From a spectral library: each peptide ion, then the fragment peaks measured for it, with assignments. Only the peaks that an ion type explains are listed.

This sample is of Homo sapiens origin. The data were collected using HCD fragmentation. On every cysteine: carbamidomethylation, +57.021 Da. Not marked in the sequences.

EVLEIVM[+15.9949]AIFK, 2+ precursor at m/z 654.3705
120.081:26 = imm(F);
129.103:24 = y1-H2O;
130.087:6 = y1-NH3;
147.113:16 = y1;
185.165:7 = int. VL-CO;
201.124:79 = a2;
211.108:17 = b2-H2O;
213.160:5 = int. VL;
215.140:22 = int. LE-CO;
229.119:80 = b2;
243.134:74 = int. LE;
276.171:5 = y2-H2O;
294.182:32 = y2;
324.193:41 = b3-H2O;
342.203:22 = b3;
356.219:11 = int. LEI;
407.266:8 = y3;
419.251:7 = y7++;
431.232:5 = int. IVM[+15.9949]A;
443.254:4 = a4;
453.235:34 = b4-H2O;
471.246:28 = b4;
478.305:14 = y4;
540.314:29 = y9++;
566.321:10 = b5-H2O;
584.334:10 = b5;
625.339:35 = y5;
660.411:12 = y6-CH4SO;
665.389:5 = b6-H2O;
724.408:100 = y6;
837.492:97 = y7;
883.459:5 = b8-H2O;
901.464:5 = b8;
902.534:10 = y8-CH4SO;
948.522:6 = y8-H2O;
966.536:73 = y8;
1014.549:5 = b9;
1015.625:8 = y9-CH4SO;
1079.619:52 = y9
Posterior probability: 0.99

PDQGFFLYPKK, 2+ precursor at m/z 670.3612
120.082:54 = imm(F);
129.104:53 = y1-H2O;
130.088:8 = y1-NH3;
136.078:8 = imm(Y);
147.114:9 = y1;
185.093:14 = a2;
186.089:9 = int. QG;
213.089:54 = b2;
226.157:51 = int. PK;
341.150:12 = b3;
372.263:100 = y3;
535.329:40 = y4;
555.813:10 = y9-NH3++;
648.407:14 = y5;
795.487:36 = y6;
942.561:12 = y7;
999.581:15 = y8;
1110.612:15 = y9-NH3;
1242.658:53 = y10
Posterior probability: 0.99

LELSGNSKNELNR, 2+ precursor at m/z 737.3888
173.130:2 = int. LS-CO;
175.120:19 = y1;
183.114:2 = int. LS-H2O;
201.126:3 = int. LS;
215.140:58 = a2;
225.125:3 = b2-H2O;
243.135:100 = b2;
258.146:5 = int. LSG;
259.103:4 = int. SGN;
272.137:5 = y2-NH3;
289.164:13 = y2;
356.219:4 = b3;
402.247:36 = y3;
430.737:3 = y7++;
507.754:3 = y9-NH3++;
516.267:10 = y9++;
531.293:21 = y4;
551.273:5 = y10-NH3++;
559.785:44 = y10++;
607.323:11 = y11-H2O++;
607.814:6 = y11-NH3++;
614.312:3 = b6;
616.326:60 = y11++;
628.311:4 = y5-NH3;
645.334:55 = y5;
671.844:4 = y12-H2O++;
680.849:6 = y12++;
728.384:4 = precursor-H2O++;
773.438:20 = y6;
843.430:5 = y7-NH3;
860.464:44 = y7;
957.483:4 = y8-NH3;
974.508:15 = y8;
1014.495:10 = y9-NH3;
1031.525:55 = y9;
1101.526:20 = y10-NH3;
1118.562:77 = y10;
1231.652:36 = y11
Posterior probability: 0.99